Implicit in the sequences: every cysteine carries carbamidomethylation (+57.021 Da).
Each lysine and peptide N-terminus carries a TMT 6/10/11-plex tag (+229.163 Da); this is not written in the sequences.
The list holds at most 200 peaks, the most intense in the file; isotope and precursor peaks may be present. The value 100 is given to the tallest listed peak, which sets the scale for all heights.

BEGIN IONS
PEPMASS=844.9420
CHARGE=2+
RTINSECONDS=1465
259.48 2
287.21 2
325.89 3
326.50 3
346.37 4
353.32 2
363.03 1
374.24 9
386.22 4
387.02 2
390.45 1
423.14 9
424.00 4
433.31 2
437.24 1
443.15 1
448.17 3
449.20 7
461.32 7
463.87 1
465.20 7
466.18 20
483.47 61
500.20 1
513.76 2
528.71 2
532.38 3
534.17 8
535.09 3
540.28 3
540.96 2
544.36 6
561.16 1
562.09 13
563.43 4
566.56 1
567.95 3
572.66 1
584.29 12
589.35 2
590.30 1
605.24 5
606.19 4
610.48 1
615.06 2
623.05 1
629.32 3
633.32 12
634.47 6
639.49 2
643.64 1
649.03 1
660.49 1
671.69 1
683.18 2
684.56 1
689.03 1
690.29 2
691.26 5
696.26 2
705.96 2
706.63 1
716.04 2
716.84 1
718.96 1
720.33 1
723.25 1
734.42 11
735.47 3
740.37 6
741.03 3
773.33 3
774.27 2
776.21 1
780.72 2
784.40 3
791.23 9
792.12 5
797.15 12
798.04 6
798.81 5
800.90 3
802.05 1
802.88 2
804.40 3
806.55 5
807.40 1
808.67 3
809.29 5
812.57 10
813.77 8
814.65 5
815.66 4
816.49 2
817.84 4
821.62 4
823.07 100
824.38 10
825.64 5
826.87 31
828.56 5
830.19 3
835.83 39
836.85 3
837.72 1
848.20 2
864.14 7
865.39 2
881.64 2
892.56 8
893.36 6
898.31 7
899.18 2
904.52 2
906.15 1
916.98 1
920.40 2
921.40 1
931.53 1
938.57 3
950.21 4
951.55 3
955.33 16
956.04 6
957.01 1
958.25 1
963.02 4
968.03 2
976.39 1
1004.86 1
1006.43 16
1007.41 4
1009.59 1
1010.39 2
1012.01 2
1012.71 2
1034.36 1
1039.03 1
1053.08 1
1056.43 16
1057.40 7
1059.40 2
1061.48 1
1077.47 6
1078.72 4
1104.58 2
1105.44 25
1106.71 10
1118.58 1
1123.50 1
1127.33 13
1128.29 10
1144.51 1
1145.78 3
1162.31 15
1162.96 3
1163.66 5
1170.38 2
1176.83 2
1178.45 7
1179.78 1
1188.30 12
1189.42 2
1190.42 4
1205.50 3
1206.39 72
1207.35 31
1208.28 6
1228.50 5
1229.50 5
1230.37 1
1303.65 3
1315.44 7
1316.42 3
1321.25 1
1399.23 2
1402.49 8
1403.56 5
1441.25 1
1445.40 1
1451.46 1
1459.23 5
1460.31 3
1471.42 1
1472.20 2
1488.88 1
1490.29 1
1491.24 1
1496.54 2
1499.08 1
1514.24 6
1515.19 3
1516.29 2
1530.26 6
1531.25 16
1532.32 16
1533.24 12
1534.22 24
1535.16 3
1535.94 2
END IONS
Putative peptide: GSSTATGTGGVTPPGGR
Conf.: 0.99
Chemical formula: C66[13C]4H118N21[15N]O26 | Explained intensity: 44% | Source protein: Multiple C2 and transmembrane domain-containing protein 1 (Mctp1, E9PV86) | Position in protein: 134-150 | Protein's organism: Mus musculus | Precursor neutral mass: 1687.869 Da
Fragment assignments:
b2: 374.24
y4: 386.22
y5-NH3: 466.18
y5: 483.47
a4: 534.17
b4: 562.09
y6: 584.29
a5: 605.24
b5: 633.32
b5 isotope: 634.47
y7: 683.18
b6: 734.42
b6 isotope: 735.47
y8: 740.37
b7-H2O: 773.33
b7-H2O isotope: 774.27
b7: 791.23
b7 isotope: 792.12
y9: 797.15
y9 isotope: 798.04
precursor-H2O++: 835.83
y10: 898.31
y10 isotope: 899.18
y11: 955.33
b10: 1006.43
b10 isotope: 1007.41
y12: 1056.43
y12 isotope: 1057.40
b11: 1105.44
y13: 1127.33
y13 isotope: 1128.29
b12-H2O: 1188.30
b12-H2O isotope: 1189.42
b12: 1206.39
b12 isotope: 1207.35
y14: 1228.50
y14 isotope: 1229.50
b13: 1303.65
y16: 1402.49
y16 isotope: 1403.56

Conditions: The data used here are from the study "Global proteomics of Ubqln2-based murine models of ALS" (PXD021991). Species listed for the study: Homo sapiens and Mus musculus. Sample conditions: material: hippocampus; tmt channels: Ubqln2 knockout and wild type littermates mixed; method: TMT10-plex SPS-MS3, Orbitrap Fusion; fraction: 9. Digestion: trypsin. Fragmentation by CID. MS2 resolution: low (0.5 m/z tolerance).